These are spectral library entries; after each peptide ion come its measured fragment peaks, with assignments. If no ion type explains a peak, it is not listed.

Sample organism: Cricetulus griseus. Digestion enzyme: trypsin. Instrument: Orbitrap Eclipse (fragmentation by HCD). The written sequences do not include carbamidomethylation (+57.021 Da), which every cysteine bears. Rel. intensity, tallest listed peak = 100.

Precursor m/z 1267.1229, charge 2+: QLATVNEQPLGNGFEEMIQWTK
159.09 8 imm W
214.12 8 internal-VN
214.16 17 a2
224.14 7 b2-H2O
242.15 29 b2
244.09 18 internal-NE
248.16 15 y2
268.17 10 internal-PLG
295.18 11 b3-H2O
296.16 10 b3-NH3
313.19 25 b3
372.15 25 internal-NEQ
382.21 11 internal-PLGN
396.22 26 b4-H2O
397.21 25 b4-NH3
414.24 13 b4
434.24 33 y3
495.29 17 b5-H2O
496.28 11 b5-NH3
544.29 16 y4-H2O
545.27 16 y4-NH3
562.30 38 y4
609.34 7 b6-H2O
610.32 10 b6-NH3
675.38 15 y5
738.38 18 b7-H2O
739.36 28 b7-NH3
756.39 10 b7
806.42 20 y6
825.40 8 y14^2
866.44 14 b8-H2O
867.43 10 b8-NH3
935.46 17 y7
1064.51 12 y8
1258.61 11 parent-NH3^2
1382.64 8 y11
1439.66 30 y12
1649.80 100 y14
1760.83 14 y15-NH3
Estimated confidence: confident, 99%

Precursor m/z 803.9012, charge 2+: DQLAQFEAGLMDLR
175.12 10 y1
242.15 16 internal-AGL
244.09 100 b2
288.20 36 y2
329.18 12 a3
357.18 58 b3
428.22 23 b4
534.27 11 y4
704.38 34 y6
775.41 41 y7
904.46 50 y8
1051.53 86 y9
1162.56 17 y10-NH3
1179.59 60 y10
1250.62 65 y11
1363.71 18 y12
Estimated confidence: confident, 99%

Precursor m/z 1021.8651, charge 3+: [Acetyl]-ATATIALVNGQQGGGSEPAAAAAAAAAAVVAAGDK
169.10 4 internal-PA
240.13 14 internal-PAA
268.13 5 b3-H2O
285.16 4 internal-AAAA
286.14 8 b3
311.17 9 internal-PAAA
319.16 10 y3
369.18 28 b4-H2O
382.21 8 internal-PAAAA
387.19 20 b4
390.20 12 y4
453.25 8 internal-PAAAAA
461.24 18 y5
482.26 48 b5-H2O
500.27 28 b5
560.30 14 y6
571.31 100 b6
659.37 15 y7
684.39 56 b7
730.41 25 y8
733.90 12 y18^2
783.46 34 b8
801.45 29 y9
872.48 36 y10
943.52 34 y11
954.53 7 b10
1014.56 39 y12
1084.04 4 y26^2
1085.60 35 y13
1156.63 26 y14
1210.64 6 b12
1227.67 25 y15
1298.70 9 y16
1466.80 40 y18
1579.77 4 b17-H2O
1853.95 4 y23
Estimated confidence: confident, 99%

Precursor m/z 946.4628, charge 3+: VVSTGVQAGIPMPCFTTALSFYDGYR
171.15 7 a2
175.12 34 y1
199.14 7 b2
201.11 10 internal-PM-CO
229.10 13 internal-PM
230.10 13 internal-PC-CO
258.09 29 internal-PC
395.20 51 y3
405.16 19 internal-PCF
426.24 7 b5-H2O
444.25 12 b5
506.21 14 internal-PCFT
510.23 11 y4
525.31 7 b6-H2O
543.31 8 b6
633.25 8 internal-PMPCF
671.37 8 b7
673.30 26 y5
678.29 7 internal-PCFTTA
734.30 7 internal-PMPCFT
742.41 13 b8
799.43 22 b9
820.36 40 y6
840.38 7 y14-H2O^2
849.39 32 y14^2
849.89 56 y14^2 iso1
889.38 8 y7-H2O
894.50 10 b10-H2O
907.40 100 y7
912.52 47 b10
963.43 8 y16^2
963.93 17 y16^2 iso1
1020.48 74 y8
1091.52 36 y9
1140.61 17 b12
1192.57 34 y10
1293.61 27 y11
1294.62 32 y11 iso1
1379.69 14 b14-H2O
1440.68 16 y12
1441.68 24 y12 iso1
1697.76 17 y14
1698.76 29 y14 iso1
Estimated confidence: confident, 99%

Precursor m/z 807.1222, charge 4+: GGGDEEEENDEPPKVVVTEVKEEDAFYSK
172.07 28 b3
173.06 15 internal-GD
230.08 23 internal-ND
231.10 13 internal-TE
234.15 27 y2
241.08 18 internal-EE-H2O
245.08 24 internal-DE
259.09 23 internal-EE
287.10 51 b4
302.10 12 internal-GDE
323.21 13 internal-PPK
359.12 12 internal-END
397.21 18 y3
398.13 33 b5-H2O
416.14 22 b5
527.17 17 b6-H2O
545.19 12 b6
558.77 25 y9^2
608.30 34 y10^2
615.32 22 y5
689.04 80 y18^3
723.35 12 y12^2
730.34 12 y6
732.05 15 y19^3
772.88 11 y13^2
802.87 14 parent-NH3^4
803.12 16 parent-NH3^4 iso1
822.42 13 y14^2
851.42 54 y22^3
859.39 20 y7
871.95 13 y15^2
894.44 75 y23^3
937.45 68 y24^3
980.46 25 y25^3
980.80 50 y25^3 iso1
984.52 22 y17^2
988.43 53 y8
1033.05 100 y18^2
1097.57 14 y19^2
1116.52 32 y9
1155.08 11 y20^2
1212.10 11 y21^2
1215.59 12 y10
1445.69 12 y12
Estimated confidence: confident, 99%